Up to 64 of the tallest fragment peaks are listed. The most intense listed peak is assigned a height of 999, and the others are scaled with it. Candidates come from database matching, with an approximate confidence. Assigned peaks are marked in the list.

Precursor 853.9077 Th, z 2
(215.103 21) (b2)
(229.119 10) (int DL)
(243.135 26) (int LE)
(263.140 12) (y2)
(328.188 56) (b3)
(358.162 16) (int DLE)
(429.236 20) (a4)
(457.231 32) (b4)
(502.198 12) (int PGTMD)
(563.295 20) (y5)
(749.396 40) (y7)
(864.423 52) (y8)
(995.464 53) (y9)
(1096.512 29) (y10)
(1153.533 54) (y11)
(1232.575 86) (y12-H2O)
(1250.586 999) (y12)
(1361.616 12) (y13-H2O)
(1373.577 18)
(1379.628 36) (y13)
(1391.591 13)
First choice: VDLEPGTMDSVRSGPF
Estimated probability: 99%
Modified residues: none | Chemical formula: C73H115N19O26S | Monoisotopic mass: 1705.7981 Da | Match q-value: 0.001

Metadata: The biological source of the sample is Homo sapiens. Conditions of this sample: strain: ECN90 beta-cell line; material: pancreatic beta cells; treatment: interferon-alpha; fraction: odd HPLC fractions pool. Was there a digestion step? No, the peptides were measured without protease treatment. Acquisition instrument: Q Exactive HF.